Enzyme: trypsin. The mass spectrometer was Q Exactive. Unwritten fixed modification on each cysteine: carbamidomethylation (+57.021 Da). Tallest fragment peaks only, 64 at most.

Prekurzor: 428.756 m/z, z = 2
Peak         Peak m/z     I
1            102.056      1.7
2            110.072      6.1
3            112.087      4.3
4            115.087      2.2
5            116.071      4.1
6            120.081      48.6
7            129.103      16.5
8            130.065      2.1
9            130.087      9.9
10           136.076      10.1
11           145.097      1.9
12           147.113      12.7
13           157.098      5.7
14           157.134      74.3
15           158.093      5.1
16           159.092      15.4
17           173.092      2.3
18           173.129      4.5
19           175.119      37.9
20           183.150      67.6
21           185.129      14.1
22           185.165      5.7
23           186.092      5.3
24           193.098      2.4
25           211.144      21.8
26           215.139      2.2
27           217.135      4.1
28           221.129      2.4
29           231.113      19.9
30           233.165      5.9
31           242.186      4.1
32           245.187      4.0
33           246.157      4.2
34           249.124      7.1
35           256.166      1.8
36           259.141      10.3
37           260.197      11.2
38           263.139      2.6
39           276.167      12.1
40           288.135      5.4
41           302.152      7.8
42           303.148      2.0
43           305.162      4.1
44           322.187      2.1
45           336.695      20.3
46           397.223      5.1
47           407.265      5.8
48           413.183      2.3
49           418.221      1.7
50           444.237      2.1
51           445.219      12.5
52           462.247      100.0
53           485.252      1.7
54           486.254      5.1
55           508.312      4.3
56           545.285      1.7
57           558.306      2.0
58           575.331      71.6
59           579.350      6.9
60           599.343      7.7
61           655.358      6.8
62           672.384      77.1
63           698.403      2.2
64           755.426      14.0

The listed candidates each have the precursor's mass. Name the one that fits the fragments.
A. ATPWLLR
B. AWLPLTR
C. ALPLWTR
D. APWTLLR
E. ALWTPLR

C; ALPLWTR. Matched ions (b and y): 2 for A, 2 for B, 7 for C, 1 for D and 4 for E.

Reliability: almost certain, 99%
Explained peaks: 175.119 is y(1), 276.167 is y(2), 462.247 is y(3), 575.331 is y(4), 672.384 is y(5), 336.695 is y(5)²⁺, 185.129 is b(2), 158.093 is y(1)-NH3, 259.141 is y(2)-NH3, 444.237 is y(3)-H2O, 445.219 is y(3)-NH3, 558.306 is y(4)-NH3, 655.358 is y(5)-NH3, 157.134 is a(2), 183.150 is int. LP-CO, 211.144 is int. LP, 288.135 is int. WT, 397.223 is int. PLW, 112.087 is imm. R-NH3, 159.092 is imm. W